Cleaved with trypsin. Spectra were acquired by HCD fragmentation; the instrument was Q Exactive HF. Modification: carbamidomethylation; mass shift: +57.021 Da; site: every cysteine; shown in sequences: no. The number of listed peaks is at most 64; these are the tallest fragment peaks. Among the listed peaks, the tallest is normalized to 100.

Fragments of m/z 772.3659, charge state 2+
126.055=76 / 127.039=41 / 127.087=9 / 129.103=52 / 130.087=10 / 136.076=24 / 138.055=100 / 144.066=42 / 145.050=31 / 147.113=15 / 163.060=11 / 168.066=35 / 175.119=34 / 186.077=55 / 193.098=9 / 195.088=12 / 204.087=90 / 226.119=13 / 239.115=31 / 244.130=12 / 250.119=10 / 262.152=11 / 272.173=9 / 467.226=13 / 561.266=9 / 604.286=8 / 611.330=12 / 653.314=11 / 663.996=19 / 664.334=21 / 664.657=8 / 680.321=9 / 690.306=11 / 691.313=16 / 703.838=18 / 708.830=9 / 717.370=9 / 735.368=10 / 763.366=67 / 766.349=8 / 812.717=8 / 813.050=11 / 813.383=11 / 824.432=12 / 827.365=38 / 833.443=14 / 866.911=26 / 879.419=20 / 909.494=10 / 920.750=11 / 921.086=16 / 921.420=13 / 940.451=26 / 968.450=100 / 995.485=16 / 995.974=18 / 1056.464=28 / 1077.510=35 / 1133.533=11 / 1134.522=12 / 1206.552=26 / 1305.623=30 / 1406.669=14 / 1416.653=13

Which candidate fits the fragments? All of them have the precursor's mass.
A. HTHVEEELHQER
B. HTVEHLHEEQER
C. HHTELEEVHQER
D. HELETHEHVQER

Select B (HTVEHLHEEQER).

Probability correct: 0.99
Matched peaks: 175.119 y1, 239.115 b2, 467.226 b4, 561.266 y4, 604.286 b5, 653.314 y10^2, 690.306 y5, 703.838 y11^2, 717.370 b6, 763.366 precursor-H2O^2, 827.365 y6, 940.451 y7, 1077.510 y8, 1206.552 y9, 1305.623 y10, 1406.669 y11